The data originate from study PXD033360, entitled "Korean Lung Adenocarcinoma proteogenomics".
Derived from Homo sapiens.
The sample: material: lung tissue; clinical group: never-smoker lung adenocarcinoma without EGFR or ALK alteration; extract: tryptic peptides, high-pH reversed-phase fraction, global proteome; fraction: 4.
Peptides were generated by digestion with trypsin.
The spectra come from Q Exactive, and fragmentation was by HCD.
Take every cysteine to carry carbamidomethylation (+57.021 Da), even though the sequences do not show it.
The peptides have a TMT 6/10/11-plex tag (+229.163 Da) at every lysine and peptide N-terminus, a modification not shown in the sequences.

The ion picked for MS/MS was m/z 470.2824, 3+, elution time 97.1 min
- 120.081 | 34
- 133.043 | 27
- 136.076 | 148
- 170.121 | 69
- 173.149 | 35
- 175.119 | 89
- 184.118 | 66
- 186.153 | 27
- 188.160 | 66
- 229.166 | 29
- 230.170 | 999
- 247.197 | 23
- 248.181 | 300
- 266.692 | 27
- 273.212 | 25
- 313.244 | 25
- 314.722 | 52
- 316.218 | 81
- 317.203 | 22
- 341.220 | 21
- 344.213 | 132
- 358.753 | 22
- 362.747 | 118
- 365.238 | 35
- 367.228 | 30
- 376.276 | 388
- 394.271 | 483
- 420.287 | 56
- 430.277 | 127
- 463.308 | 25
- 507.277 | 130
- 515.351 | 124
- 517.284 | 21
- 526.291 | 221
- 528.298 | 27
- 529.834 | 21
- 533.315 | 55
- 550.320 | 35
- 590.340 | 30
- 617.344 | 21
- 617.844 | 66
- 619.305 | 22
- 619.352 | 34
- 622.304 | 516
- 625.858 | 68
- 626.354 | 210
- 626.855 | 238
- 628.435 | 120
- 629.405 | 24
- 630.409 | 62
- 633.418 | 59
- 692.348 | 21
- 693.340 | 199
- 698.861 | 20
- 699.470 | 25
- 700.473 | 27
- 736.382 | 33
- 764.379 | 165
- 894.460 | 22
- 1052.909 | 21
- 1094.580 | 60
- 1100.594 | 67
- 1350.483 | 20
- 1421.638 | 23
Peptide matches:
1. NYDAALRK - 99%
Formula: C57[13C]8H107N15[15N]2O17
Error: +1.0 ppm
Matched intensity: 58%
Bonds covered: 7 of 7
Protein: U3 small nucleolar RNA-associated protein 4 homolog (UTP4, Q969X6)
Protein positions: 322-329
Species: Homo sapiens
Neutral mass: 1407.825 Da
Residues whose order the peaks leave open: none
Peaks accounted for: imm(Y) (136.076), intact tag (230.170), y2 2+ (266.692), y3-NH3 2+ (314.722), a1 (316.218), b1 (344.213), y4 2+ (358.753), y1 (376.276), y5 2+ (394.271), b2 (507.277), y2-NH3 (515.351), b7 2+ (517.284), y7 2+ (533.315), b3 (622.304), y3-NH3 (628.435), b4 (693.340), y4-NH3 (699.470), a5 (736.382), b5 (764.379)